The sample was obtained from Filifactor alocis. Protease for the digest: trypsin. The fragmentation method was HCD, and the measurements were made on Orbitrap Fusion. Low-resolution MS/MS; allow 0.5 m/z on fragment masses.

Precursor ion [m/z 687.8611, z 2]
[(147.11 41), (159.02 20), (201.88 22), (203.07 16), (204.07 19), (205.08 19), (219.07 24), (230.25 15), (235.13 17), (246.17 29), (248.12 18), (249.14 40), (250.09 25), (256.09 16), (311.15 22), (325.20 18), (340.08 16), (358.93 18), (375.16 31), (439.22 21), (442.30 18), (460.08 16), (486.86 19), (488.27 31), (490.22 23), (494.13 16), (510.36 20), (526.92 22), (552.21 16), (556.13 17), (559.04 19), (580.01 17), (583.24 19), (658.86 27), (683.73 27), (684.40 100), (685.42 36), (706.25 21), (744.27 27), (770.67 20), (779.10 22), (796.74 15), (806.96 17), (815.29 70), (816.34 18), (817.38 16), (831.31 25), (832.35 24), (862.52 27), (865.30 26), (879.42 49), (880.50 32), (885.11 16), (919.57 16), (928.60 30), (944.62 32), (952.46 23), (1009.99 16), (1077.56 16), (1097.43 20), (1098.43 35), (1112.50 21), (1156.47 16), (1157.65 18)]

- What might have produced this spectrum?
  - AM[Oxidation]NNIMPVLEVK, 85%
- AMNNIM[Oxidation]PVLEVK, 15%
These differ only in where the modification sits.

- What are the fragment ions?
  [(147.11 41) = y1, (159.02 20) = n/a, (201.88 22) = n/a, (203.07 16) = n/a, (204.07 19) = n/a, (205.08 19) = n/a, (219.07 24) = b2, (230.25 15) = n/a, (235.13 17) = n/a, (246.17 29) = y2, (248.12 18) = n/a, (249.14 40) = n/a, (250.09 25) = n/a, (256.09 16) = n/a, (311.15 22) = n/a, (325.20 18) = n/a, (340.08 16) = n/a, (358.93 18) = n/a, (375.16 31) = y3, (439.22 21) = n/a, (442.30 18) = n/a, (460.08 16) = n/a, (486.86 19) = n/a, (488.27 31) = y4, (490.22 23) = n/a, (494.13 16) = n/a, (510.36 20) = n/a, (526.92 22) = n/a, (552.21 16) = n/a, (556.13 17) = n/a, (559.04 19) = n/a, (580.01 17) = n/a, (583.24 19) = n/a, (658.86 27) = n/a, (683.73 27) = n/a, (684.40 100) = y6, (685.42 36) = y6 M+1, (706.25 21) = n/a, (744.27 27) = n/a, (770.67 20) = n/a, (779.10 22) = n/a, (796.74 15) = n/a, (806.96 17) = n/a, (815.29 70) = y7, (816.34 18) = y7 M+1, (817.38 16) = n/a, (831.31 25) = n/a, (832.35 24) = n/a, (862.52 27) = n/a, (865.30 26) = n/a, (879.42 49) = n/a, (880.50 32) = n/a, (885.11 16) = n/a, (919.57 16) = n/a, (928.60 30) = y8, (944.62 32) = n/a, (952.46 23) = n/a, (1009.99 16) = n/a, (1077.56 16) = n/a, (1097.43 20) = n/a, (1098.43 35) = n/a, (1112.50 21) = b10-17, (1156.47 16) = n/a, (1157.65 18) = n/a]

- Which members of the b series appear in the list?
  b2.

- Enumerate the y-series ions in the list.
  y1, y2, y3, y4, y6, y7 and y8.

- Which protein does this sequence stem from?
  Small ribosomal subunit protein uS7 (rpsG, D6GR11), residues 65 to 76.